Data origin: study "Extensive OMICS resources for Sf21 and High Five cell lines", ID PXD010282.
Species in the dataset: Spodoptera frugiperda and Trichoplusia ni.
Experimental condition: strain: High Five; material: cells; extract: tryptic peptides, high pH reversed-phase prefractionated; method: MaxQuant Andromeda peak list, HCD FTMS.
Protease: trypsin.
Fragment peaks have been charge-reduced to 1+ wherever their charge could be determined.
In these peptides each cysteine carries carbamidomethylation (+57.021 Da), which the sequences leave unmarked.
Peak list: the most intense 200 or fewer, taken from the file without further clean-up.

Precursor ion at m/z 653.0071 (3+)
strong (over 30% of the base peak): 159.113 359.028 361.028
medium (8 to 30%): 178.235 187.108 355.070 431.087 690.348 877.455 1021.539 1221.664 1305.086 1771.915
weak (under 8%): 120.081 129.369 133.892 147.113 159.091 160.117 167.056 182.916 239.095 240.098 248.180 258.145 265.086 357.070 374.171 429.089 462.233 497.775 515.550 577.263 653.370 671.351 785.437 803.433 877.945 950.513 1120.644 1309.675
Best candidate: SVDSPLHTVAFLLDWEK
How sure: very high
Modifications: none
Formula: C91H137N21O27
Precursor error: +0.1 ppm
Explained intensity: 47%
Cleavages seen: 8 of 16
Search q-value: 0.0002
Species: Trichoplusia ni
Order not shown by the fragments: S1-V2, D3-H7, T8-V9, A10-F11, W15-E16
Identified fragments: 147.113 (y1), 462.233 (y3), 577.263 (y4), 690.348 (y5), 803.433 (y6), 1021.539 (y8), 1221.664 (y10), 187.108 (b2), 258.145 (y2-H2O), 671.351 (y11-NH3²⁺), 877.455 (y15-NH3²⁺), 159.113 (a2), 120.081 (immonium F), 159.091 (immonium W), 160.117 (a2 M+1)